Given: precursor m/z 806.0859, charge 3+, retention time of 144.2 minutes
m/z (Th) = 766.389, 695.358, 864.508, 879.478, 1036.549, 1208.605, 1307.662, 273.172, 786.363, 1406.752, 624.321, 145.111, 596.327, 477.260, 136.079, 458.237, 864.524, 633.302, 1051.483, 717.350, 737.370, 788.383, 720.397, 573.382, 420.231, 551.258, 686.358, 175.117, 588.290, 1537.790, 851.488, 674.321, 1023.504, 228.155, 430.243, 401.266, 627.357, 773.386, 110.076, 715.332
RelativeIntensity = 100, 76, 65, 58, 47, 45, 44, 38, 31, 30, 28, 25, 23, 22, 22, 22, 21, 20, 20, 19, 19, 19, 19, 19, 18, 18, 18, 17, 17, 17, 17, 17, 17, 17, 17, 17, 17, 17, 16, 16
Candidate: [+144.1021]-QFGFAALMVVGDGDGK[+144.1021]VGFGR (0.99)
Formula: C104[13C]6H170N28[15N]2O29S; Intensity explained: 55%; Protein's organism: Acidithiobacillus ferrooxidans; Residues the ladder does not order: G11-D12, G13-D14, G15-G20
Peak identities: 766.389: b6+ | 695.358: b5+ | 879.478: b7+ | 1036.549: y9+ | 1208.605: y11+ | 1307.662: y12+ | 273.172: b1+ | 1406.752: y13+ | 624.321: b4+ | 596.327: a4+ | 477.260: b3+ | 864.524: y7+ | 420.231: b2+ | 175.117: y1+ | 1537.790: y14+ | 851.488: a7+

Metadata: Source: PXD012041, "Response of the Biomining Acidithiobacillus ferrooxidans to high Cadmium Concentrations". The biological source of the sample is Acidithiobacillus ferrooxidans ATCC 53993. Recorded for this sample: strain: ATCC 53993; material: cells; itraq mix: control (114), adapted to 100 mM CdSO4 (115), 60 min shock in 75 mM CdSO4 (116). The digestion used trypsin. Analysis was carried out on TripleTOF 5600.